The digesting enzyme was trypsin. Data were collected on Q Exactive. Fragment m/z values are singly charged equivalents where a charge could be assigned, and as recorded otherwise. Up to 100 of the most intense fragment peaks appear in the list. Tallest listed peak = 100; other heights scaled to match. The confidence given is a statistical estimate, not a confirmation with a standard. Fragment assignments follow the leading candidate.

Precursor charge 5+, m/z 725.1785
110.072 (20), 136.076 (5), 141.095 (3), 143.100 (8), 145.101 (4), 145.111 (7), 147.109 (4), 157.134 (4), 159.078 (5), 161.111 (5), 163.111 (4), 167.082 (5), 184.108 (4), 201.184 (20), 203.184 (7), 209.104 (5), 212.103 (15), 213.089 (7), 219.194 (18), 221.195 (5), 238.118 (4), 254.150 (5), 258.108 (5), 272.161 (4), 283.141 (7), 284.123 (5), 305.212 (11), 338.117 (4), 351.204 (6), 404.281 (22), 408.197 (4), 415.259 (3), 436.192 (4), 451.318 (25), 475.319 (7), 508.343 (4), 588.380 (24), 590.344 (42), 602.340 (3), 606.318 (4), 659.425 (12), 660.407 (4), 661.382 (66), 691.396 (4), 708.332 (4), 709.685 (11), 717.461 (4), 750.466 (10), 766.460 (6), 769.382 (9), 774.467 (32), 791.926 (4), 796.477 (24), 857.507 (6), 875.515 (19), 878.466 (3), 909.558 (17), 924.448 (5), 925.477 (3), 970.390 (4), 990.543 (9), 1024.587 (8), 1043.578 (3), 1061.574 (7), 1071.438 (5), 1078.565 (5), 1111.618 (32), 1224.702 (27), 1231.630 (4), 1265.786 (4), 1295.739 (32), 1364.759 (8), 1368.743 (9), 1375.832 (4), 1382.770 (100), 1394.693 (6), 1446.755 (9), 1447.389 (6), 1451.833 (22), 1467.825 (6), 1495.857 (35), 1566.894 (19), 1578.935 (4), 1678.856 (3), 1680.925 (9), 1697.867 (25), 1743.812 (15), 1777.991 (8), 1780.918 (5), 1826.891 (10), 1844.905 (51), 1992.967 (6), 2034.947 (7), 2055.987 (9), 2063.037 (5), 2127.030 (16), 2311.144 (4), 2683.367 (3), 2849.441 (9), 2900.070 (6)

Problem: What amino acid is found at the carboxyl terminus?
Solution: K, that is, lysine.

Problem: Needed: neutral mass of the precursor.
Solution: Neutral mass = 5 × (m/z − 1.00728) = 3620.856 Da.

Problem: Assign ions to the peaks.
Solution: H immonium = 110.072 | int(SA) = 159.078 | int(PN-CO) = 184.108 | int(AH) = 209.104 | int(PN) = 212.103 | int(ALS-H2O) = 254.150 | int(ADA) = 258.108 | int(ALS) = 272.161 | int(PNA) = 283.141 | intact tag = 305.212 | b1 = 404.281 | y1 = 451.318 | b2 = 475.319 | y2 = 588.380 | b3 = 590.344 | b4 = 661.382 | b5 = 774.467 | b13 2+ = 791.926 | y4 = 796.477 | b6-H2O = 857.507 | b6 = 875.515 | y5 = 909.558 | b7 = 990.543 | y6 = 1024.587 | b8-H2O = 1043.578 | b8 = 1061.574 | y7 = 1111.618 | y8 = 1224.702 | y20 2+ = 1231.630 | y9 = 1295.739 | y10-H2O = 1364.759 | b11 = 1368.743 | y10 = 1382.770 | b12 = 1467.825 | y11 = 1495.857 | y12 = 1566.894 | y13 = 1680.925 | b14 = 1697.867 | y14 = 1777.991 | b15-H2O = 1826.891 | b15 = 1844.905 | b17 = 2055.987 | b18-CH4SO = 2063.037 | b18 = 2127.030 | y23-CH4SO = 2683.367

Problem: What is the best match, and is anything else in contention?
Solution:
1) (+304.21)-VADALTN(+0.98)AVAHVDDM(+15.99)PNALSALSDLHAHK(+304.21), 0.99

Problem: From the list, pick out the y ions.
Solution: y1, y2, y4, y5, y6, y7, y8, y9, y10, y11, y12, y13, y14 and y20.

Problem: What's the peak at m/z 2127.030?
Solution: That peak, m/z 2127.030, is b18: the first 18 residues (VADALTNAVAHVDDMPNA), charge 1+.

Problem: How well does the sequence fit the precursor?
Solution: The deviation from the calculated m/z of 725.1816 is -4.3 ppm.